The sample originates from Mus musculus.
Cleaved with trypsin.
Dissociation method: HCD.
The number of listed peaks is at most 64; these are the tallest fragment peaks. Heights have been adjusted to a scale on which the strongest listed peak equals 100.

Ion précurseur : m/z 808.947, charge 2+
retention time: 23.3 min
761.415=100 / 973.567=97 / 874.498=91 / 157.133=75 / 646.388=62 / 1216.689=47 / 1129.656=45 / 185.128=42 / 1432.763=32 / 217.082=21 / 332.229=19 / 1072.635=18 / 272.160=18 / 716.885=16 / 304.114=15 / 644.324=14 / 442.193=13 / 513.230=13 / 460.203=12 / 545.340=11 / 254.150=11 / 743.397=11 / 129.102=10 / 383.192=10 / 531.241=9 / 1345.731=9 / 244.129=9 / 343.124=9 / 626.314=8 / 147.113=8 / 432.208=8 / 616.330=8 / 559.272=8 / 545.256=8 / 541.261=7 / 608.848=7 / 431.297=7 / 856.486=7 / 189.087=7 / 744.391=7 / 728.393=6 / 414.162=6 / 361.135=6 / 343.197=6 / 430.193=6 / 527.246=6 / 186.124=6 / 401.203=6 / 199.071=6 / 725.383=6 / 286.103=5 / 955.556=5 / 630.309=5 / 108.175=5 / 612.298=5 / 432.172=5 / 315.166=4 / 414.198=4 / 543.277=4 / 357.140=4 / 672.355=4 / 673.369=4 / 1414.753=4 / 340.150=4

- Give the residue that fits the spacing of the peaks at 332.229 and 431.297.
  A residue mass of 99.068, that of valine (V), matches the observed gap of 99.068.

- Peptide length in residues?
  Number of residues: 16.

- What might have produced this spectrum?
  AISESGVVIN[+0.9840]TNVGKK (prob. 98%)

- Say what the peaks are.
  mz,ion
761.42,y7
973.57,y9
874.50,y8
157.13,a2
646.39,y6
1216.69,y12
1129.66,y11
185.13,b2
1432.76,y14
217.08,int. SE
332.23,y3
1072.64,y10
272.16,b3
716.89,y14^2
304.11,int. SES
644.32,b7
545.34,y5
254.15,b3-H2O
743.40,b8
129.10,y1-H2O
383.19,b4-H2O
1345.73,y13
244.13,int. SGV
626.31,b7-H2O
147.11,y1
616.33,a7
545.26,b6
608.85,y12^2
431.30,y4
189.09,int. SE-CO
744.39,y7-NH3
361.14,int. SESG
343.20,int. SGVV
430.19,int. N[+0.9840]TNV
527.25,b6-H2O
186.12,int. GK
401.20,b4
199.07,int. SE-H2O
725.38,b8-H2O
286.10,int. SES-H2O
955.56,y9-H2O
315.17,int. TNV
673.37,y13^2
1414.75,y14-H2O

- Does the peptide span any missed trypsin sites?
  missed=1; after K15.

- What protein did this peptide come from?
  Carboxylesterase 1C (Ces1c, P23953), residues 243 to 258.

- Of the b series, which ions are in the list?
  b2, b3, b4, b6, b7 and b8.